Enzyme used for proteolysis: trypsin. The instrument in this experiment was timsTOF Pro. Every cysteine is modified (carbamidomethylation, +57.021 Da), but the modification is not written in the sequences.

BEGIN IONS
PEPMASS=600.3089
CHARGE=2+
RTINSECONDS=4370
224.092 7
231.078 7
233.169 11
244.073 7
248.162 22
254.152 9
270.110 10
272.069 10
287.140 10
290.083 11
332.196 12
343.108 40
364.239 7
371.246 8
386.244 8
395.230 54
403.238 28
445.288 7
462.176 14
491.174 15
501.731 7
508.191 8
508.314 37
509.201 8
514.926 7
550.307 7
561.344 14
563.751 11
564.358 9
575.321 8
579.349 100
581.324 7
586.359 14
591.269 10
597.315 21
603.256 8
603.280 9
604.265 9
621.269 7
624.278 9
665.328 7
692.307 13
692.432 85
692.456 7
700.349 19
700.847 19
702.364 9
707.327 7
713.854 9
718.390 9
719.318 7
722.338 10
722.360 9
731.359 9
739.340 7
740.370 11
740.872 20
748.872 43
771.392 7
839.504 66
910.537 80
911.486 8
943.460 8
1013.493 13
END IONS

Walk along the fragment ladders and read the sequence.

Neutral precursor mass: 1198.603 Da, from m/z 600.3089 at charge 2+.

y ions in order from the C-terminus, measured from water plus a proton (19.018):
y2 248.162: +229.144 = possibly K + T (order not shown)
y3 395.230: +147.068 = F
y4 508.314: +113.084 = L/I
y5 579.349: +71.035 = A
y6 692.432: +113.083 = L/I
y7 839.504: +147.072 = F
y8 910.537: +71.033 = A
The whole peptide (MH+) lies 289.07 above the last y ion, matching possibly C(+57.02) + E (order not shown)

b ions in order from the N-terminus, measured from a proton (1.007):
b2 290.083: +289.076 = possibly C(+57.02) + E (order not shown)
b4 508.191: +218.108 = possibly A + F (order not shown)
b5 621.269: +113.078 = L/I
b6 692.307: +71.038 = A

Putting the steps together: <gap 289.076>AFLALF<gap 229.144>. This is not a full sequence. Read L as L or I.

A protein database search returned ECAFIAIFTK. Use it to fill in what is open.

The gap of 289.076 is EC(+57.02), calculated 289.073.
The gap of 229.144 is TK, calculated 229.143.
Whole peptide: calculated 1198.606 Da, measured 1198.603.

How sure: very strong
Fragment matches: y2 +TK = 248.16, y3 +F = 395.23, y4 +I = 508.31, y5 +A = 579.35, y6 +I = 692.43, y7 +F = 839.50, y8 +A = 910.54, b2 +EC = 290.08, b4 +AF = 508.19, b5 +I = 621.27, b6 +A = 692.31, y5-H2O = 561.34, b2-H2O = 272.07, b3-H2O = 343.11, b5-H2O = 603.26, int. AFI = 332.20, int. AFIA = 403.24